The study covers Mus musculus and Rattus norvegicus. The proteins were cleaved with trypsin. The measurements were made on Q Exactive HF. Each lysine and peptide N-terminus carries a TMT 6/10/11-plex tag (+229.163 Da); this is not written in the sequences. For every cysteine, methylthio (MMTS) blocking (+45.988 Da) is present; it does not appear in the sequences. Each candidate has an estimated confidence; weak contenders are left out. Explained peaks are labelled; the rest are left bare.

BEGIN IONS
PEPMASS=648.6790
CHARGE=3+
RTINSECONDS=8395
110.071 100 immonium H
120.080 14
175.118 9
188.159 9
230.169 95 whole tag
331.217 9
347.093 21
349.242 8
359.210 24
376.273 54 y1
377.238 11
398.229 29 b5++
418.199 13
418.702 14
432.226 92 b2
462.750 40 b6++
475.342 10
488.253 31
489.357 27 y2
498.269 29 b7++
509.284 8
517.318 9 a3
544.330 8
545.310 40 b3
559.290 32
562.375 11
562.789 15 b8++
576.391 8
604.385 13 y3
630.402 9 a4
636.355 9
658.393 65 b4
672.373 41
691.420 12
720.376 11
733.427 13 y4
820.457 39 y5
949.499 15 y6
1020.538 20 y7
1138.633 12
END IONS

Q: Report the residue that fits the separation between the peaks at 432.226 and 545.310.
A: gap=113.084; residue=leucine or isoleucine (L/I); residue mass=113.084

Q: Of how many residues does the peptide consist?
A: It has 13 residues.

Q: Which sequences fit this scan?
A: {"SDILHEAESEDLK": "near certain, 99%"}

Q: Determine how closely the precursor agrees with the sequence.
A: The error is -5.2 ppm relative to the theoretical m/z of 648.6824.

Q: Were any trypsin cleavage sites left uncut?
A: The peptide contains none.